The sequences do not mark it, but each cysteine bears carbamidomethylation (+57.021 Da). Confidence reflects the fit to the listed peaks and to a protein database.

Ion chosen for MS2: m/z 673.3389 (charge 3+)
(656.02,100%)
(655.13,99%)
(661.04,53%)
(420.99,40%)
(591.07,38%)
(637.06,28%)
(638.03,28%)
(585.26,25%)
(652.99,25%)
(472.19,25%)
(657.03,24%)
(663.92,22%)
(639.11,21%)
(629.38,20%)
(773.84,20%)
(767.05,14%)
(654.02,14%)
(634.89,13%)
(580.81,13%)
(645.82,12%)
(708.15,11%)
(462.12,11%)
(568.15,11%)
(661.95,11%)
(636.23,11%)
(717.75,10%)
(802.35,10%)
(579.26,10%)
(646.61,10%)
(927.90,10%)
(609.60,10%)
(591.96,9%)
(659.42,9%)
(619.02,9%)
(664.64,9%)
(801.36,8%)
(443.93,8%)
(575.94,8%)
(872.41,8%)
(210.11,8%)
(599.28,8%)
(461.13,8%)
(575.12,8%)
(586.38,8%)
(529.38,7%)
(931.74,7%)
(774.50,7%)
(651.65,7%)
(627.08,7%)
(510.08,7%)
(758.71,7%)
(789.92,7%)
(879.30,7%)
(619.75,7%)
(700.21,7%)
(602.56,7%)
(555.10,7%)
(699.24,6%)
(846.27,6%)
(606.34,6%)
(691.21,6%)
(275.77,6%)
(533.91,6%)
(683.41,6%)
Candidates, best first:
- EDGLASIVDVM(+15.99)ASELPVEK	90%
Modified residues: oxidation on M11
Formula: C86H144N20O33S
Mass error: +1.2 ppm
Bond coverage: 6 of 18
Peaks accounted for:
(656.02,100%) <none>
(655.13,99%) <none>
(661.04,53%) <none>
(420.99,40%) <none>
(591.07,38%) <none>
(637.06,28%) <none>
(638.03,28%) <none>
(585.26,25%) <y5>
(652.99,25%) <b13 2+>
(472.19,25%) <y4>
(657.03,24%) <none>
(663.92,22%) <none>
(639.11,21%) <none>
(629.38,20%) <none>
(773.84,20%) <b15 2+>
(767.05,14%) <y14 2+>
(654.02,14%) <none>
(634.89,13%) <none>
(580.81,13%) <none>
(645.82,12%) <none>
(708.15,11%) <none>
(462.12,11%) <none>
(568.15,11%) <none>
(661.95,11%) <none>
(636.23,11%) <none>
(717.75,10%) <b14 2+>
(802.35,10%) <y15 2+>
(579.26,10%) <none>
(646.61,10%) <none>
(927.90,10%) <none>
(609.60,10%) <b12 2+>
(591.96,9%) <none>
(659.42,9%) <none>
(619.02,9%) <none>
(664.64,9%) <none>
(801.36,8%) <y7>
(443.93,8%) <none>
(575.94,8%) <none>
(872.41,8%) <none>
(210.11,8%) <none>
(599.28,8%) <none>
(461.13,8%) <none>
(575.12,8%) <none>
(586.38,8%) <y5 iso1>
(529.38,7%) <none>
(931.74,7%) <none>
(774.50,7%) <none>
(651.65,7%) <none>
(627.08,7%) <none>
(510.08,7%) <none>
(758.71,7%) <none>
(789.92,7%) <none>
(879.30,7%) <none>
(619.75,7%) <none>
(700.21,7%) <none>
(602.56,7%) <none>
(555.10,7%) <none>
(699.24,6%) <none>
(846.27,6%) <none>
(606.34,6%) <none>
(691.21,6%) <none>
(275.77,6%) <none>
(533.91,6%) <none>
(683.41,6%) <none>

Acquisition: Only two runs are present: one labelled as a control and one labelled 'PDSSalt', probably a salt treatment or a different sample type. Protein digestion was performed with trypsin. Ions fragmented via CID. Fragment masses are of low resolution, good to about 0.5 m/z.